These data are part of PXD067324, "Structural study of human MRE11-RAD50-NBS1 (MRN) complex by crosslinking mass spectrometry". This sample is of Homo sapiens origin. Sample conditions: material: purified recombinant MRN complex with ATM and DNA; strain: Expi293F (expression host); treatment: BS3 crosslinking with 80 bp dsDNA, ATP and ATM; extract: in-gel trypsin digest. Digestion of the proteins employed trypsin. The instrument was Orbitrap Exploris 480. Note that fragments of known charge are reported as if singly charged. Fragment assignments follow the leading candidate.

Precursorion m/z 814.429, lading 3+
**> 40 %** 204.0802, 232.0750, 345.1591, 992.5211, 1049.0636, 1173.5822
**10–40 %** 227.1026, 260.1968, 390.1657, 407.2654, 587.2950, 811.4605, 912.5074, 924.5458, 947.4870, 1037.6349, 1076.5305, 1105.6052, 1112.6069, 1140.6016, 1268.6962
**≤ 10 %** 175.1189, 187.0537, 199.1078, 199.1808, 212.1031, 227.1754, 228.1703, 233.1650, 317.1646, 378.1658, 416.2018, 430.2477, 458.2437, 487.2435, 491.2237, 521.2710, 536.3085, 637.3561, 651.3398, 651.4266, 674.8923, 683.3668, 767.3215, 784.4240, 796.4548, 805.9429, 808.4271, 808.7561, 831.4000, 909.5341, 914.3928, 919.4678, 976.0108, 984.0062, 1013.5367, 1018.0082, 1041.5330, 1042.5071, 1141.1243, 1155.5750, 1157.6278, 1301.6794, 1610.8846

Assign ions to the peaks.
[(199.1078, "int. PE-CO"), (199.1808, "int. LI-CO"), (204.0802, "a(2)"), (227.1026, "int. PE"), (227.1754, "int. LI"), (228.1703, "int. VK"), (232.0750, "b(2)"), (260.1968, "y(2)"), (317.1646, "a(3)"), (345.1591, "b(3)"), (378.1658, "int. FTE"), (390.1657, "int. PEY"), (407.2654, "y(3)"), (416.2018, "b(7)++"), (430.2477, "a(4)"), (458.2437, "b(4)"), (487.2435, "int. IC[Carbamidomethyl]GR"), (521.2710, "b(9)++"), (536.3085, "y(4)"), (587.2950, "y(9)++"), (637.3561, "y(5)"), (651.3398, "y(10)++"), (767.3215, "int. PEYFTE"), (784.4240, "y(6)"), (805.9429, "y(13)++"), (808.4271, "prec-H2O+++"), (808.7561, "prec-NH3+++"), (831.4000, "b(7)"), (912.5074, "y(15)++"), (947.4870, "y(7)"), (984.0062, "y(16)-NH3++"), (992.5211, "y(16)++"), (1013.5367, "a(9)"), (1018.0082, "b(17)++"), (1041.5330, "b(9)"), (1049.0636, "y(17)++"), (1076.5305, "y(8)"), (1105.6052, "y(18)++"), (1112.6069, "a(10)"), (1140.6016, "b(10)"), (1141.1243, "y(19)++"), (1155.5750, "y(9)-H2O"), (1173.5822, "y(9)"), (1268.6962, "b(11)"), (1301.6794, "y(10)"), (1610.8846, "y(13)")]

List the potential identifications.
#1 C[Carbamidomethyl]ALIC[Carbamidomethyl]GRPIVKPEYFTEFLK [almost certain]